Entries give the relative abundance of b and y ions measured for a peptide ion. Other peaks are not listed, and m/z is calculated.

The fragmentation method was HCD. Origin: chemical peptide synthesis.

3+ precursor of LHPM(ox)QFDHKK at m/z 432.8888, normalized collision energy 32
147.113 / 34.01 <y1+>
206.637 / 10.00 <y3++>
251.150 / 100.00 <b2+>
275.208 / 23.00 <y2+>
412.267 / 25.00 <y3+>
475.232 / 7.00 <y7++>
495.238 / 4.00 <b4+>
523.758 / 37.99 <y8++>
527.294 / 12.00 <y4+>
592.287 / 3.00 <y9++>
623.297 / 3.00 <b5+>
674.362 / 12.00 <y5+>
802.421 / 11.00 <y6+>
949.456 / 6.00 <y7+>

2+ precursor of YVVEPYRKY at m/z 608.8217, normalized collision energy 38
182.081 / 3.00 <y1+>
263.139 / 48.00 <b2+>
310.176 / 5.00 <y2+>
362.207 / 4.00 <b3+>
363.700 / 12.00 <y5++>
466.277 / 5.00 <y3+>
491.250 / 1.00 <b4+>
629.341 / 6.00 <y4+>
726.393 / 100.00 <y5+>
855.436 / 30.00 <y6+>
954.504 / 71.00 <y7+>
1053.573 / 7.00 <y8+>

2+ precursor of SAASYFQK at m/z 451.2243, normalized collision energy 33
147.113 / 10.00 <y1+>
159.076 / 100.00 <b2+>
230.114 / 13.00 <b3+>
275.171 / 25.00 <y2+>
317.146 / 2.00 <b4+>
372.190 / 2.00 <y6++>
422.240 / 38.99 <y3+>
585.303 / 23.00 <y4+>
672.335 / 52.98 <y5+>
743.372 / 72.02 <y6+>
814.409 / 7.00 <y7+>

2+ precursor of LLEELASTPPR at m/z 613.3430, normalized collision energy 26
175.119 / 4.00 <y1+>
227.175 / 52.98 <b2+>
272.172 / 4.00 <y2+>
356.218 / 18.99 <b3+>
369.224 / 81.01 <y3+>
371.216 / 1.00 <y7++>
470.272 / 27.00 <y4+>
485.261 / 33.01 <b4+>
500.259 / 6.00 <y9++>
556.801 / 4.00 <y10++>
557.304 / 73.00 <y5+>
598.345 / 15.00 <b5+>
628.341 / 100.00 <y6+>
669.382 / 12.00 <b6+>
741.425 / 43.99 <y7+>
756.414 / 3.00 <b7+>
857.461 / 4.00 <b8+>
870.468 / 45.00 <y8+>
999.511 / 93.02 <y9+>
1112.595 / 9.00 <y10+>

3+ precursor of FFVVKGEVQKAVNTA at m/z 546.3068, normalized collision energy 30
191.103 / 43.99 <y2+>
295.144 / 100.00 <b2+>
305.146 / 7.00 <y3+>
394.213 / 30.00 <b3+>
493.281 / 11.00 <b4+>
572.820 / 52.98 <y11++>
603.346 / 12.00 <y6+>
617.353 / 11.00 <b11++>
622.354 / 35.01 <y12++>
666.887 / 13.00 <b12++>
671.888 / 99.02 <y13++>
723.909 / 21.00 <b13++>
731.405 / 8.00 <y7+>
745.422 / 29.00 <y14++>
774.433 / 9.00 <b14++>
807.440 / 13.00 <b7+>
906.508 / 9.00 <b8+>
1016.537 / 22.00 <y10+>
1034.567 / 7.00 <b9+>
1144.632 / 9.00 <y11+>

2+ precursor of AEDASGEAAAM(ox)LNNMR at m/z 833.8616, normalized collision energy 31
175.119 / 36.01 <y1+>
201.087 / 46.00 <b2+>
306.159 / 13.00 <y2+>
316.114 / 100.00 <b3+>
387.151 / 14.00 <b4+>
474.183 / 18.99 <b5+>
534.245 / 30.00 <y4+>
647.329 / 34.01 <y5+>
660.247 / 18.01 <b7+>
794.365 / 29.00 <y6+>
865.402 / 71.00 <y7+>
936.439 / 56.98 <y8+>
1007.476 / 73.00 <y9+>
1136.519 / 16.00 <y10+>
1193.540 / 47.00 <y11+>
1280.572 / 26.00 <y12+>

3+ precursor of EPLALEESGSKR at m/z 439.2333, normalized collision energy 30
175.119 / 12.00 <y1+>
224.137 / 3.00 <y4++>
227.103 / 1.00 <b2+>
267.653 / 18.99 <y5++>
303.214 / 3.00 <y2+>
332.175 / 12.00 <y6++>
390.246 / 6.00 <y3+>
396.696 / 49.00 <y7++>
447.267 / 22.00 <y4+>
453.238 / 100.00 <y8++>
488.757 / 85.99 <y9++>
524.308 / 1.00 <b5+>
534.299 / 56.98 <y5+>
545.299 / 30.00 <y10++>
593.825 / 2.00 <y11++>
663.342 / 70.02 <y6+>
792.385 / 62.01 <y7+>
905.469 / 13.00 <y8+>
976.506 / 5.00 <y9+>

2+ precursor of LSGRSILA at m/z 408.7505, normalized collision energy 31
201.123 / 6.00 <b2+>
203.139 / 11.00 <y2+>
307.685 / 1.00 <b6++>
414.246 / 7.00 <b4+>
501.278 / 32.01 <b5+>
614.362 / 79.00 <b6+>
616.378 / 32.01 <y6+>
703.410 / 100.00 <y7+>
727.446 / 13.00 <b7+>

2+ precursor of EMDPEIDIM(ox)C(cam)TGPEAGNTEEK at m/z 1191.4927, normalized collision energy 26
147.113 / 6.00 <y1+>
276.155 / 5.00 <y2+>
376.117 / 4.00 <b3+>
405.198 / 7.00 <y3+>
506.246 / 7.00 <y4+>
602.213 / 7.00 <b5+>
677.310 / 29.00 <y6+>
715.297 / 36.01 <b6+>
748.347 / 18.01 <y7+>
830.324 / 8.00 <b7+>
943.408 / 23.00 <b8+>
974.443 / 29.00 <y9+>
1003.938 / 100.00 <y18++>
1031.464 / 42.99 <y10+>
1061.451 / 21.00 <y19++>
1090.443 / 14.00 <b9+>
1132.512 / 22.00 <y11+>
1292.542 / 26.00 <y12+>
1439.578 / 29.00 <y13+>
1552.662 / 7.00 <y14+>
1667.689 / 20.00 <y15+>

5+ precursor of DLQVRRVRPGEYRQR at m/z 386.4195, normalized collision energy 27
175.119 / 17.00 <y1+>
229.118 / 5.00 <b2+>
302.491 / 11.00 <y7+++>
303.178 / 5.00 <y2+>
311.675 / 100.00 <y4++>
341.877 / 10.00 <b8+++>
384.727 / 3.00 <b6++>
387.548 / 6.00 <y9+++>
393.235 / 2.00 <b10+++>
404.707 / 9.00 <y6++>
436.249 / 37.01 <b11+++>
453.233 / 18.99 <y7++>
490.604 / 3.00 <b12+++>
512.312 / 2.00 <b8++>
542.638 / 2.00 <b13+++>